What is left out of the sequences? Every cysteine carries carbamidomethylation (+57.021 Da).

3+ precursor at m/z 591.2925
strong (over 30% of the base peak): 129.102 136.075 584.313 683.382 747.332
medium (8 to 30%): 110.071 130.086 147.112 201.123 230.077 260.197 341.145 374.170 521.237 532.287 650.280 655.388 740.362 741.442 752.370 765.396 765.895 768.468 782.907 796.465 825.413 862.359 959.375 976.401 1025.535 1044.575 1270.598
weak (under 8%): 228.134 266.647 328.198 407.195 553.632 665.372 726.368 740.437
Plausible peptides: {"QRVAEVLNDPENMEK": "99%"}
Modified residues: none
Share of listed intensity explained: 70%
Bond coverage: 9 of 14
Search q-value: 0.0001
Protein match: Kinesin light chain 1 (KLC1, Q07866)
Residues: 504-518
Precursor neutral mass: 1770.856 Da
Identified fragments:
129.102 y1-18
130.086 y1-17
147.112 y1
228.134 internal-LN
230.077 internal-ND
341.145 internal-PEN
374.170 y6^2+
407.195 y3
521.237 y4
584.313 b5
650.280 y5
655.388 a6
665.372 b6-18
683.382 b6
747.332 y6
768.468 a7
796.465 b7
862.359 y7
959.375 y8-17
976.401 y8
1025.535 b9

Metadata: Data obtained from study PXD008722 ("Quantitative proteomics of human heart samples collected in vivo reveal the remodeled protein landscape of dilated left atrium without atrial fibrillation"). Sampled organism(s): Homo sapiens. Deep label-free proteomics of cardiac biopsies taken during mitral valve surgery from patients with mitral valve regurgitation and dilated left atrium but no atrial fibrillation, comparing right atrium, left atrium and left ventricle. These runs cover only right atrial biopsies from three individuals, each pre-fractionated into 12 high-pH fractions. The sample: material: right atrium biopsy; clinical group: mitral valve regurgitation; fraction: 2. Protease: trypsin. Run on Q Exactive, fragmented with HCD.